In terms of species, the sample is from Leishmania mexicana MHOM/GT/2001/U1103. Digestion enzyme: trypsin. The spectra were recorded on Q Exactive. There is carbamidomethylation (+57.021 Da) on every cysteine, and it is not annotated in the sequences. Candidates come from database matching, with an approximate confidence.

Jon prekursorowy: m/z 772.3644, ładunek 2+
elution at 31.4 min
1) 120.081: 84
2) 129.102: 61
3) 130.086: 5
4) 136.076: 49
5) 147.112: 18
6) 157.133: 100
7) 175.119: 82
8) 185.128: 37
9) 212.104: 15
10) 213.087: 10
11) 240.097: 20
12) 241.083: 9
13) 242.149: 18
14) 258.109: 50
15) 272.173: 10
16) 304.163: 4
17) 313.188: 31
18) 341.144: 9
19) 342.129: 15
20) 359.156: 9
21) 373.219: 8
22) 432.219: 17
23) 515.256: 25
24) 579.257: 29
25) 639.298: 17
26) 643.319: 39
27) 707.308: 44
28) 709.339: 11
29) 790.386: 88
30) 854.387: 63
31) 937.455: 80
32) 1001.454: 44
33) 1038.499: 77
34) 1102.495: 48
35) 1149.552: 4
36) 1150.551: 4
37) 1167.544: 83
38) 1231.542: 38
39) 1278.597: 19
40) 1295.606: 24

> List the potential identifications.
* ALQETFFQM[+15.9949]QER: 0.99

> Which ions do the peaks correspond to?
{"120.081": "Imm-F", "157.133": "a2", "175.119": "y1", "185.128": "b2", "240.097": "int(QE-H2O)", "242.149": "int(LQ)", "258.109": "int(QE)", "304.163": "y2", "313.188": "b3", "341.144": "int(QET-H2O)", "359.156": "int(QET)", "432.219": "y3", "515.256": "y4-CH4SO", "579.257": "y4", "643.319": "y5-CH4SO", "707.308": "y5", "790.386": "y6-CH4SO", "854.387": "y6", "937.455": "y7-CH4SO", "1001.454": "y7", "1038.499": "y8-CH4SO", "1102.495": "y8", "1167.544": "y9-CH4SO", "1231.542": "y9", "1295.606": "y10-CH4SO"}

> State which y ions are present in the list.
y1, y2, y3, y4, y5, y6, y7, y8 and y9.

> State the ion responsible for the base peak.
The ion observed at m/z 157.133 is a2. It represents the first 2 residues (AL), charge 1+, minus CO.